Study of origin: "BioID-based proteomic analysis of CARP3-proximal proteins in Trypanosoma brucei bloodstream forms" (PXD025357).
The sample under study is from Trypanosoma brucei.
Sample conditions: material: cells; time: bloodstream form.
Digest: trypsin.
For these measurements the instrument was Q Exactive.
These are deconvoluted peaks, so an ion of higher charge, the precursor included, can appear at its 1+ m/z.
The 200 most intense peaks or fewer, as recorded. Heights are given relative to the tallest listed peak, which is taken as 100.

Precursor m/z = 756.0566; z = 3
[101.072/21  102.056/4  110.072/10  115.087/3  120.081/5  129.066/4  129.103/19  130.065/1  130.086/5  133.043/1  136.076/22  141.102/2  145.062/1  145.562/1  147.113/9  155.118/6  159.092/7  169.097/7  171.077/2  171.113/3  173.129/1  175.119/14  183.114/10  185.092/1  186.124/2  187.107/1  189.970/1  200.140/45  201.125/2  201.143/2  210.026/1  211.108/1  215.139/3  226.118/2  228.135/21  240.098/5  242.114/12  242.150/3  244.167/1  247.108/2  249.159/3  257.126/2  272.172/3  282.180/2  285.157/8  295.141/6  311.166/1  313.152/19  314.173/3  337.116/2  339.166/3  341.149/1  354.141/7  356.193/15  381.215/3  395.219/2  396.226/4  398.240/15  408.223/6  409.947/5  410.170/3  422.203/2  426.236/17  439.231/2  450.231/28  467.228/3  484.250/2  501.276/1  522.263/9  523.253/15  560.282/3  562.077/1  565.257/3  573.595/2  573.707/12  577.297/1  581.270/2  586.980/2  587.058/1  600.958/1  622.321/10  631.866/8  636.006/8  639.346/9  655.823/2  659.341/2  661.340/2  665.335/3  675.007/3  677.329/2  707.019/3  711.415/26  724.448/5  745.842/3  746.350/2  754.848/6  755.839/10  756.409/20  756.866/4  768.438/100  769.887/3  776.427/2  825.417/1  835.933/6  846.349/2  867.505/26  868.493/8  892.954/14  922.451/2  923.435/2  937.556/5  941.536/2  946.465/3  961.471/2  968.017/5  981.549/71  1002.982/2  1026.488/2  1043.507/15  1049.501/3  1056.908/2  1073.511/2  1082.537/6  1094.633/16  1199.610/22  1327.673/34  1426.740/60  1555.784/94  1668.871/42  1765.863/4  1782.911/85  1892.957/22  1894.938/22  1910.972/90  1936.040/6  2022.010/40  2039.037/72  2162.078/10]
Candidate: NLQQNLEVQRPPQGVDSTSR
Est. probability: 0.99
Alternatives: -
Explained intensity: 51%
Protein's organism: Trypanosoma brucei
Precursor neutral mass: 2265.148 Da
Peak identities: 101.072 immonium Q, 102.056 immonium E, 175.119 y1, 200.140 a2, 201.143 a2 iso1, 211.108 b2-NH3, 226.118 PQ internal, 228.135 b2, 242.150 LQ internal, 257.126 QQ internal, 285.157 QGV internal, 339.166 b3-NH3, 356.193 b3, 450.231 y4, 467.228 b4-NH3, 484.250 b4, 522.263 y10^2, 565.257 y5, 581.270 b5-NH3, 655.823 y12-NH3^2, 769.887 y14-NH3^2, 946.465 y9, 1026.488 y10-NH3, 1043.507 y10, 1199.610 y11, 1327.673 y12, 1426.740 y13, 1555.784 y14, 1668.871 y15, 1782.911 y16, 1892.957 y17-H2O, 1910.972 y17, 2022.010 y18-NH3, 2039.037 y18